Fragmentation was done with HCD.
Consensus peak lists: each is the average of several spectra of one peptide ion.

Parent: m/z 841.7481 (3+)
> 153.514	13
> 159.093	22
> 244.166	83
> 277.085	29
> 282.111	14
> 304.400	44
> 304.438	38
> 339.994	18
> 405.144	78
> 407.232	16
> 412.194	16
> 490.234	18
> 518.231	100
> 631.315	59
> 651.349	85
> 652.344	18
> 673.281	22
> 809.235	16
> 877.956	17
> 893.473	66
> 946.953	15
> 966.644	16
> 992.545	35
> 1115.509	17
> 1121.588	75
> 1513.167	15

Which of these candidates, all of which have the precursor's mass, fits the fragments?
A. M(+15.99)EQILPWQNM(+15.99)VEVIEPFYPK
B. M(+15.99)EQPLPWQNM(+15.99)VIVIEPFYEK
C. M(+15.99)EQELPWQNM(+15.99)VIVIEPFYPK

Select A (M(+15.99)EQILPWQNM(+15.99)VEVIEPFYPK).

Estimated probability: 98%
Peak assignments: 159.093 is imm(W) | 244.166 is y2 | 277.085 is b2 | 405.144 is b3 | 407.232 is y3 | 412.194 is PWQ internal | 490.234 is a4 | 518.231 is b4 | 631.315 is b5 | 651.349 is y5 | 652.344 is y5 iso1 | 673.281 is PWQNM(+15.99) internal | 893.473 is y7 | 992.545 is y8 | 1121.588 is y9